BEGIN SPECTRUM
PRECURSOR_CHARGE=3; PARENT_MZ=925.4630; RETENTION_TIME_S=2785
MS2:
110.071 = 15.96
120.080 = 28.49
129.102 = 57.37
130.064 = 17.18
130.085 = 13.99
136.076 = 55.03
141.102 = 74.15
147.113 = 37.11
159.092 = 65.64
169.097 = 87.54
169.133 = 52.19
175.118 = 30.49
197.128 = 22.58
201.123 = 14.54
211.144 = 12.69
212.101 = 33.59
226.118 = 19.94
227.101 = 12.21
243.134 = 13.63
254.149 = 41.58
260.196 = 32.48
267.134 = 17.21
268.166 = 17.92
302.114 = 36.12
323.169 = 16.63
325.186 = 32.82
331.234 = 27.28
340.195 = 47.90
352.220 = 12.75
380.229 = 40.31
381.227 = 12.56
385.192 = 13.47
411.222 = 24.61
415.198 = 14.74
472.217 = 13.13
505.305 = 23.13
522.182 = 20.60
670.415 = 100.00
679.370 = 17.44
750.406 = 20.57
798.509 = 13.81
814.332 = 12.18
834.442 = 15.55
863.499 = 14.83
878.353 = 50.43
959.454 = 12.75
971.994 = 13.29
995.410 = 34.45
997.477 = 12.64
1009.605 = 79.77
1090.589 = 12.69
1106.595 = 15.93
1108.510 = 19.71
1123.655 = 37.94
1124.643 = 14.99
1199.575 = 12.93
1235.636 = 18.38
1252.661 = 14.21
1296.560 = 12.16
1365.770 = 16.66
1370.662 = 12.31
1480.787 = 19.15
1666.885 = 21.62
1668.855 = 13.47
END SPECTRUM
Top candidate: APVGMSSDSYIWDLENPNKPELALK
ID confidence: confident, 99%
PTMs: none; Calculated mass: 2773.3633 Da; Precursor mass error: +1.4 ppm; Bonds covered: 14 of 24; Residues whose order the peaks leave open: A1-P2, M5-Y10, L14-E15, P17-N18, P20-L22
Peak assignments:
129.102 y(1)-H2O
130.085 y(1)-NH3
136.076 imm. Y
141.102 a(2)
147.113 y(1)
159.092 imm. W
169.097 b(2)
169.133 internal PV-CO
197.128 internal PV
212.101 internal NP
227.101 internal PE
243.134 internal LE
254.149 internal PVG
260.196 y(2)
268.166 b(3)
302.114 internal WD
325.186 b(4)
331.234 y(3)
385.192 internal PVGM
411.222 internal PELA
415.198 internal IWD
505.305 y(9)^2
670.415 y(6)
798.509 y(7)
814.332 b(9)-H2O
995.410 b(10)
1009.605 y(9)
1108.510 b(11)
1123.655 y(10)
1365.770 y(12)
1480.787 y(13)
1666.885 y(14)

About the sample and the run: Experimental condition: run type: standard. The technique used to fragment the peptides was HCD. No biological sample was used; the peptides were synthesised.